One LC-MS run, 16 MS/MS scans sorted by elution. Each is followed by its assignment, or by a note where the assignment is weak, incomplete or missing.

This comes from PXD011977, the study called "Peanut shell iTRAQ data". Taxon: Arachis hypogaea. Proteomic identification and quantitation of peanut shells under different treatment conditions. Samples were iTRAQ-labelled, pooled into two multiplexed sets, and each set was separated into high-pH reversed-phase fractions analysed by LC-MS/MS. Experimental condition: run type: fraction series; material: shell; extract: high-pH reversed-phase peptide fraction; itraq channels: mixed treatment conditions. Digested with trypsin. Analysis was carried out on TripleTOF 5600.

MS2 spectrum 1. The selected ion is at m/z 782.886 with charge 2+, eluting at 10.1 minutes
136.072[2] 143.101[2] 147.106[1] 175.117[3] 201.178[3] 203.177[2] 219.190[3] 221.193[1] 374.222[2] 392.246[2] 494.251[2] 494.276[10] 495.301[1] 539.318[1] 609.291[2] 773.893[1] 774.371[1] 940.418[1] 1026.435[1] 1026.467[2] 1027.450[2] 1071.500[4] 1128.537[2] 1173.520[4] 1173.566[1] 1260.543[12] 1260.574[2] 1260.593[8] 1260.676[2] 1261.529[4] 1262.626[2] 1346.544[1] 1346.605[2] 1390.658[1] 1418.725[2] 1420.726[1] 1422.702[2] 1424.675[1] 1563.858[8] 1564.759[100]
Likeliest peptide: (itraq8)-SFSSGGEDGYVR (probable, 90%)
Modified residues: an iTRAQ 8-plex tag on the N-terminus | Backbone bonds with an ion: 5 of 11 | Residues whose order the peaks leave open: S3-E7, G9-V11
Assigned peaks: y(1) = 175.117; b(1) = 392.246; y(4) = 494.276; b(2) = 539.318; y(5) = 609.291; parent-NH3^2 = 774.371; y(10) = 1026.435; b(8) = 1071.500; y(11) = 1173.520; b(11) = 1390.658; parent = 1564.759

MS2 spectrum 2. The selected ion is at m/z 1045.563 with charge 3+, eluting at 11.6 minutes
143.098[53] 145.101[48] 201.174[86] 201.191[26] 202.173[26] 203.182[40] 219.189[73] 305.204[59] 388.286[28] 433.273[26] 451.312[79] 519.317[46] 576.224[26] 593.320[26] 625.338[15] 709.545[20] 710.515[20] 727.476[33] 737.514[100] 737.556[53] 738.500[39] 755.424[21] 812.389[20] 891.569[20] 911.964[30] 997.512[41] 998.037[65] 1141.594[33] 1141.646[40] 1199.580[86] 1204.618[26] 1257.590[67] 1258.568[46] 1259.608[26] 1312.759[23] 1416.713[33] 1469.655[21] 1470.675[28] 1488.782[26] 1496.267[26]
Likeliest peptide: (itraq8)-K(itraq8)PGEYEPSERPDPDSDYIK(itraq8) (probable, 90%)
Modified residues: an iTRAQ 8-plex tag on the N-terminus, an iTRAQ 8-plex tag on K1 and an iTRAQ 8-plex tag on K19 | Backbone bonds with an ion: 5 of 18 | Residues whose order the peaks leave open: P2-E6, P7-D12, P13-D16, Y17-I18
Assigned peaks: y(1) = 451.312; y(3) = 727.476; b(1) = 737.514; y(13)^2 = 911.964; b(12)^2 = 997.512; y(7) = 1141.594; y(18)^2 = 1199.580; b(16)^2 = 1204.618; b(6) = 1312.759

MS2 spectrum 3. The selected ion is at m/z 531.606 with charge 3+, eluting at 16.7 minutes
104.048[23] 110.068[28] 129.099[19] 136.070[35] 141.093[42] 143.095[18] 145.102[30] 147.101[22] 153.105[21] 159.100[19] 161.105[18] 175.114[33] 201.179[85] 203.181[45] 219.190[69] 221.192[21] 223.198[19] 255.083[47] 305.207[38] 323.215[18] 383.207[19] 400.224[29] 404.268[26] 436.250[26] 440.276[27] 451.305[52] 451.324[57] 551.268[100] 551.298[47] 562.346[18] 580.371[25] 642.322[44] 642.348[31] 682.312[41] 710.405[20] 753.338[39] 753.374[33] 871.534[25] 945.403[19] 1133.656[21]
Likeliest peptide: (itraq8)-MDMAMEEK(itraq8) (probable, 90%)
Modified residues: an iTRAQ 8-plex tag on the N-terminus and an iTRAQ 8-plex tag on K8 | Backbone bonds with an ion: 4 of 7 | Residues whose order the peaks leave open: D2-M3, A4-E6
Assigned peaks: b(1) = 436.250; y(1) = 451.324; y(2)-H2O = 562.346; y(2) = 580.371; b(3) = 682.312

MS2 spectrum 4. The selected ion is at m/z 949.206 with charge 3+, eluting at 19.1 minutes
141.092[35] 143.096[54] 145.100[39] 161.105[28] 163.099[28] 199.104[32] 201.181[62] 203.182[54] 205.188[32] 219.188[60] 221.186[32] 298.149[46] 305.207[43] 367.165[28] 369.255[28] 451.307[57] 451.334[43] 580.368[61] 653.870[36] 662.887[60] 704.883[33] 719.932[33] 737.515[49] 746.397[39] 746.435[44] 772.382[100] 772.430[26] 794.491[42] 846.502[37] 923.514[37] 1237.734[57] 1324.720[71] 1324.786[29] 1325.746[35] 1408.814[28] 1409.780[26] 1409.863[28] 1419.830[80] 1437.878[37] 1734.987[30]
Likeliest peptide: (itraq8)-K(itraq8)LEEESLPEASTETIEK(itraq8) (probable, 90%)
Modified residues: an iTRAQ 8-plex tag on the N-terminus, an iTRAQ 8-plex tag on K1 and an iTRAQ 8-plex tag on K17 | Backbone bonds with an ion: 7 of 16 | Residues whose order the peaks leave open: L2-E5, P8-A10, S11-E13, T14-I15, E16-K17
Assigned peaks: y(2) = 580.368; b(6)^2 = 662.887; y(10)^2 = 704.883; b(1) = 737.515; y(4) = 794.491; b(5) = 1237.734; b(6) = 1324.786; b(7)-H2O = 1419.830; b(10) = 1734.987

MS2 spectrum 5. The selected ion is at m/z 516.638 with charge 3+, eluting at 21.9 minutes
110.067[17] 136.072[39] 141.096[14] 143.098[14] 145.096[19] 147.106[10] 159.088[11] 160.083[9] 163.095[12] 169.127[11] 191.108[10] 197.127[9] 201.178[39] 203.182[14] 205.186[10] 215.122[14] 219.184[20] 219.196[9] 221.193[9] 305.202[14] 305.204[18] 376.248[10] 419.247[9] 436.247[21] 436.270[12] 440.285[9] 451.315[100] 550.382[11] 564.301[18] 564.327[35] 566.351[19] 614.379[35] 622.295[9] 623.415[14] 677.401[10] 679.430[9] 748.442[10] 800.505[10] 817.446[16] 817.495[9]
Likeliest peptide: (itraq8)-MQLASVYK(itraq8) (secure, 99%)
Modified residues: an iTRAQ 8-plex tag on the N-terminus and an iTRAQ 8-plex tag on K8 | Backbone bonds with an ion: 6 of 7 | Residues whose order the peaks leave open: S5-V6
Assigned peaks: b(1) = 436.247; y(5)^2 = 436.270; y(1) = 451.315; b(2) = 564.301; y(2) = 614.379; b(3) = 677.401; b(4) = 748.442; b(5)-H2O = 817.446

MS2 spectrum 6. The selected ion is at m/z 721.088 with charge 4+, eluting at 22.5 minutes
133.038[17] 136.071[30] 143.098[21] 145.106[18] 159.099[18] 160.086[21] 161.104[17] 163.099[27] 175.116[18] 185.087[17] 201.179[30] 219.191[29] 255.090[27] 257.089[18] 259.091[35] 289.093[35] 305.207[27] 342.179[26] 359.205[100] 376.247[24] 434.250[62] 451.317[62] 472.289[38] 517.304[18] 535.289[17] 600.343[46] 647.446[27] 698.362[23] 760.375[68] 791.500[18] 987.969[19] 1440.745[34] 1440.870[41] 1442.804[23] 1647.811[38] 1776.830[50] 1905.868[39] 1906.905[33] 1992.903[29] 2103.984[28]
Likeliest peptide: (itraq8)-ETYTLFDRDSDEESEC(cam)QLPSR (secure, 99%)
Modified residues: an iTRAQ 8-plex tag on the N-terminus and carbamidomethylation on C16 | Backbone bonds with an ion: 11 of 20 | Residues whose order the peaks leave open: T2-Y3, T4-D11, P19-S20
Assigned peaks: y(1) = 175.116; int. EE = 259.091; y(3)-NH3 = 342.179; y(3) = 359.205; b(1) = 434.250; y(4) = 472.289; y(5) = 600.343; b(3) = 698.362; y(6) = 760.375; b(11) = 1647.811; b(12) = 1776.830; b(13) = 1905.868; b(14) = 1992.903

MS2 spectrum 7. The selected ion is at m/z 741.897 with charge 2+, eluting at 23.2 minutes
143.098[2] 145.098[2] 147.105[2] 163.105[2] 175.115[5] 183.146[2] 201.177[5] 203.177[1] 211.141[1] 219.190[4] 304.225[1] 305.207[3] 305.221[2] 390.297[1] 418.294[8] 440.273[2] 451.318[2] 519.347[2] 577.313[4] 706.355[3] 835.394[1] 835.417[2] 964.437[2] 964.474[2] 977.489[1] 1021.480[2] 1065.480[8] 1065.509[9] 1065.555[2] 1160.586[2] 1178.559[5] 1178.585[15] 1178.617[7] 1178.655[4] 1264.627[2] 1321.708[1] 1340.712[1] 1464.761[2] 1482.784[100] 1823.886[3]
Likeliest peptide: (itraq8)-LTEEEASMLR (probable, 90%)
Modified residues: an iTRAQ 8-plex tag on the N-terminus | Backbone bonds with an ion: 5 of 9 | Residues whose order the peaks leave open: A6-R10
Assigned peaks: a(1) = 390.297; b(1) = 418.294; b(2) = 519.347; y(5) = 577.313; y(6) = 706.355; y(7) = 835.394; y(8) = 964.437; y(9) = 1065.480

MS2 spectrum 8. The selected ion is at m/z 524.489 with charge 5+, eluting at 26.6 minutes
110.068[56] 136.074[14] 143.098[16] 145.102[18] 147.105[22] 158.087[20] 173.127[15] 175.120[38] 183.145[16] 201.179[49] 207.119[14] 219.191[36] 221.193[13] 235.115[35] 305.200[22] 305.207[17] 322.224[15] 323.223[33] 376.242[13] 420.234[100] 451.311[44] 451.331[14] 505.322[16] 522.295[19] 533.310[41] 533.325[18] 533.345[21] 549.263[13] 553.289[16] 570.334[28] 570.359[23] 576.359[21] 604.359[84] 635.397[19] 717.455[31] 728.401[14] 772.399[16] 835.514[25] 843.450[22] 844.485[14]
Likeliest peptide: (itraq8)-NALFVPHYNTNAHSIIYALR (uncertain, 55%); or (itraq8)-DLAPENSERRAFPLM(ox)IGAPGR picked at isotope +1 (outside chance, 15%)
Assigned peaks, taking the likeliest candidate: imm. Y = 136.074; y(1) = 175.120; y(11)^3 = 420.234; y(4) = 522.295; b(7)-H2O^2 = 533.310; y(5) = 635.397; y(7) = 835.514

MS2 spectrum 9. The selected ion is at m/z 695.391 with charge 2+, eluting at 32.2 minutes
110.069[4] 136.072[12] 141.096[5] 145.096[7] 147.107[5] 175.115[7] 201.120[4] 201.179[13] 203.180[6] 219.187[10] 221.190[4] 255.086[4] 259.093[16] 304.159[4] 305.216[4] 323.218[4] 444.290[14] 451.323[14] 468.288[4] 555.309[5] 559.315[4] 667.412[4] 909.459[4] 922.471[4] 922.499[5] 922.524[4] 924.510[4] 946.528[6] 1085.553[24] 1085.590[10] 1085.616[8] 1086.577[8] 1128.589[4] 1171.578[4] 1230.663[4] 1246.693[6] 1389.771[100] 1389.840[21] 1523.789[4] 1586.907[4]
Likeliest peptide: (itraq8)-YSYLDVIGR (probable, 90%)
Modified residues: an iTRAQ 8-plex tag on the N-terminus | Backbone bonds with an ion: 4 of 8 | Residues whose order the peaks leave open: Y3-L4, V6-R9
Assigned peaks: y(4) = 444.290; b(2) = 555.309; y(5) = 559.315; y(8) = 922.499; parent = 1389.771

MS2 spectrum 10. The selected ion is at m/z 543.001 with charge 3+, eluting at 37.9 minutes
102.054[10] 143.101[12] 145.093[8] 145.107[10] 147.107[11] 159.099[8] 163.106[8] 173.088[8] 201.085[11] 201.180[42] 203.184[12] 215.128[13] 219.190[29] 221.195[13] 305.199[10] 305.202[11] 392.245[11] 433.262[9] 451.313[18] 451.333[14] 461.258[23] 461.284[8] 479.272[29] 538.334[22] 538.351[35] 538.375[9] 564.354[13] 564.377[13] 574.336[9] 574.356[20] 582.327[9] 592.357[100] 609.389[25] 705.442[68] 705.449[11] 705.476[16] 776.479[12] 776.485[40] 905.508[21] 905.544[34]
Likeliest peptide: (itraq8)-SSLLAELASK(itraq8) (secure, 99%)
Modified residues: an iTRAQ 8-plex tag on the N-terminus and an iTRAQ 8-plex tag on K10 | Backbone bonds with an ion: 9 of 9 | Residues whose order the peaks leave open: none
Assigned peaks: imm. E = 102.054; int. AE = 201.085; y(3)^2 = 305.199; b(1) = 392.245; y(1) = 451.313; b(2)-H2O = 461.258; b(2) = 479.272; y(2) = 538.351; a(3) = 564.377; b(3)-H2O = 574.356; b(3) = 592.357; y(3) = 609.389; b(4) = 705.442; b(5) = 776.485; b(6) = 905.508

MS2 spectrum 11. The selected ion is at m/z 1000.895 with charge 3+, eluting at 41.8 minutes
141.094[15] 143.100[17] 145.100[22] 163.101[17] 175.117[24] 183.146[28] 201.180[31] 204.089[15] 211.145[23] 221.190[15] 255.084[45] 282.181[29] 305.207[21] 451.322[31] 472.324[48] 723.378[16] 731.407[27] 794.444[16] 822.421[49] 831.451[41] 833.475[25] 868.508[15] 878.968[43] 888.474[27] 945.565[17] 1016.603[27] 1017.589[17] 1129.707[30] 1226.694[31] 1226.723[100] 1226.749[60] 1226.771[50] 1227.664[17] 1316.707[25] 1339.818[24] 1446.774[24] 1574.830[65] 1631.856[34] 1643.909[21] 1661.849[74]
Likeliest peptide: (itraq8)-GFERPSPIQEESIPIALTGSDILAR (probable, 90%)
Modified residues: an iTRAQ 8-plex tag on the N-terminus | Backbone bonds with an ion: 10 of 24 | Residues whose order the peaks leave open: G1-F2, E3-R4, P5-Q9, P14-T18, G19-D21, I22-A24
Assigned peaks: y(1) = 175.117; int. PI = 211.145; int. PIA = 282.181; y(4) = 472.324; b(10)^2 = 723.378; y(7) = 731.407; b(4) = 794.444; b(12)-H2O^2 = 822.421; y(23)^3 = 831.451; b(13)-H2O^2 = 878.968; y(12) = 1226.723; b(9) = 1316.707; y(13) = 1339.818; b(11) = 1574.830; b(12) = 1661.849

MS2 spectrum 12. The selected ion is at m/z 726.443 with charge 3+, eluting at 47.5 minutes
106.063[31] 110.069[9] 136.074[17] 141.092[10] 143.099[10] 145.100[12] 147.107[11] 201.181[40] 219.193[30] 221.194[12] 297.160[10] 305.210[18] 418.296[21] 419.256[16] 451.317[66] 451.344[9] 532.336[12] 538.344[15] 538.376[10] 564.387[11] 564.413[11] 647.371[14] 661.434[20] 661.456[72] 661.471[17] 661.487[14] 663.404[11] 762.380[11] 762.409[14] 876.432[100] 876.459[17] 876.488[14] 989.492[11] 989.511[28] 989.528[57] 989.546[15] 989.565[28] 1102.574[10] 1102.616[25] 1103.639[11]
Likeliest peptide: (itraq8)-LNDDNLLLSTLPLK(itraq8) (secure, 99%)
Modified residues: an iTRAQ 8-plex tag on the N-terminus and an iTRAQ 8-plex tag on K14 | Backbone bonds with an ion: 10 of 13 | Residues whose order the peaks leave open: L8-L11
Assigned peaks: cleaved tag = 305.210; b(1) = 418.296; y(1) = 451.317; b(2) = 532.336; y(2) = 564.413; b(3) = 647.371; y(3) = 661.456; b(4) = 762.380; b(5) = 876.432; b(6) = 989.528; b(7) = 1102.616

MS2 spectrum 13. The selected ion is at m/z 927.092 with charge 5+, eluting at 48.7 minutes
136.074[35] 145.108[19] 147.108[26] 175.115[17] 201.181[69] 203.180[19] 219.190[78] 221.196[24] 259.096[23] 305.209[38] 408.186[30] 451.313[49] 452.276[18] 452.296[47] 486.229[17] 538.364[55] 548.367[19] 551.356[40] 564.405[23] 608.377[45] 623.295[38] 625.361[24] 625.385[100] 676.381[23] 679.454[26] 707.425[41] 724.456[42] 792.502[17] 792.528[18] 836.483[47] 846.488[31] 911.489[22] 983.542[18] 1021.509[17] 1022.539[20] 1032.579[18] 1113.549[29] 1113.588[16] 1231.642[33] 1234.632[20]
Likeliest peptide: (itraq8)-FVGVEFDSYSNSEFK(itraq8)DPPYQHIGIDVNTLVSSK(itraq8) (probable, 90%)
Modified residues: an iTRAQ 8-plex tag on the N-terminus, an iTRAQ 8-plex tag on K15 and an iTRAQ 8-plex tag on K33 | Backbone bonds with an ion: 9 of 32 | Residues whose order the peaks leave open: D7-L29
Assigned peaks: imm. Y = 136.074; y(1) = 451.313; b(1) = 452.276; b(2) = 551.356; b(3) = 608.377; int. PPYQH = 623.295; y(9)-NH3^2 = 625.361; y(3) = 625.385; b(4) = 707.425; y(4) = 724.456; b(5) = 836.483; b(6) = 983.542

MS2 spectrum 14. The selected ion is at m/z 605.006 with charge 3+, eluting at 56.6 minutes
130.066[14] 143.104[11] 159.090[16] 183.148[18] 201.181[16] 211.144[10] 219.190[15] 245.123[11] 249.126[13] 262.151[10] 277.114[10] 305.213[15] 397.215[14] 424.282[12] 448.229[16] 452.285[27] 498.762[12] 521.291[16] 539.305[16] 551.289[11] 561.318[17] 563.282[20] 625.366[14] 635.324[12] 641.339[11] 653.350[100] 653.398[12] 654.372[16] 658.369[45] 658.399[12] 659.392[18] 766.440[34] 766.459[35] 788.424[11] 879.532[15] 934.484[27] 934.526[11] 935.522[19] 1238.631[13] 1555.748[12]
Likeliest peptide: (itraq8)-FSNLIFEPLWSR (secure, 99%)
Modified residues: an iTRAQ 8-plex tag on the N-terminus | Backbone bonds with an ion: 9 of 11 | Residues whose order the peaks leave open: F6-E7, S11-R12
Assigned peaks: imm. W = 159.090; int. PL-CO = 183.148; int. PL = 211.144; y(2)-NH3 = 245.123; y(2) = 262.151; cleaved tag = 305.213; a(1) = 424.282; y(3) = 448.229; b(1) = 452.285; b(2) = 539.305; y(4) = 561.318; a(3) = 625.366; y(5)-NH3 = 641.339; b(3) = 653.350; y(5) = 658.369; b(4) = 766.440; b(5) = 879.532; y(7) = 934.484

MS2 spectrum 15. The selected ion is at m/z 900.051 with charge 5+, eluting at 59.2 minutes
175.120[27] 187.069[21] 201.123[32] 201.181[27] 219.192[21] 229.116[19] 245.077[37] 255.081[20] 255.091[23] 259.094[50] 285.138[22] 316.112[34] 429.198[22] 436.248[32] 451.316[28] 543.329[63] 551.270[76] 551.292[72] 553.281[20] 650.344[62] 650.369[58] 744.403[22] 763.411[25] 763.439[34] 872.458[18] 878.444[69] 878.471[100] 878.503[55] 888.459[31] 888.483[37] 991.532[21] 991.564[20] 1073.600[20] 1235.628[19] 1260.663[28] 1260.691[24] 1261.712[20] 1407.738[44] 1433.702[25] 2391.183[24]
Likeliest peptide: (itraq8)-MDVIDLEDESIDAEILNSMAVTNEHFSTALGSSNPSALR (probable, 90%)
Modified residues: an iTRAQ 8-plex tag on the N-terminus | Backbone bonds with an ion: 14 of 38 | Residues whose order the peaks leave open: E7-D8, E9-L16, N17-H25, S27-L30, G31-S32, S33-N34, P35-L38
Assigned peaks: y(1) = 175.120; int. SI = 201.123; int. ED = 245.077; int. HF = 285.138; int. IDAE = 429.198; b(1) = 436.248; y(5) = 543.329; b(2) = 551.270; b(3) = 650.344; y(7) = 744.403; b(4) = 763.439; b(5) = 878.471; y(9) = 888.459; b(6) = 991.532; b(8) = 1235.628; y(13) = 1260.663; y(14) = 1407.738; b(10)-H2O = 1433.702; y(23) = 2391.183

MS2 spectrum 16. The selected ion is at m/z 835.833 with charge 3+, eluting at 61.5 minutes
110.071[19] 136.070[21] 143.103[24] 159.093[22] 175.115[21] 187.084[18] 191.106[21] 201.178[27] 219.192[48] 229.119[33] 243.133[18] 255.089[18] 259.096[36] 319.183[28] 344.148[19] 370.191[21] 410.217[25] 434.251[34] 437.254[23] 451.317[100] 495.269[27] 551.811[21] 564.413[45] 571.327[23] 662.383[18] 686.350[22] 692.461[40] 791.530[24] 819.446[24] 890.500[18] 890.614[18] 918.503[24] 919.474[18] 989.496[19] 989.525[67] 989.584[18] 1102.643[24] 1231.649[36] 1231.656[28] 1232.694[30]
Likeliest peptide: (itraq8)-EAQEGVAIEIAEAVVGALK(itraq8) (probable, 90%)
Modified residues: an iTRAQ 8-plex tag on the N-terminus and an iTRAQ 8-plex tag on K19 | Backbone bonds with an ion: 8 of 18 | Residues whose order the peaks leave open: A2-A7, I8-E9, I10-A13, G16-A17
Assigned peaks: b(1) = 434.251; y(1) = 451.317; y(2) = 564.413; y(4) = 692.461; y(5) = 791.530; y(6) = 890.614; b(7) = 989.525; b(9) = 1231.649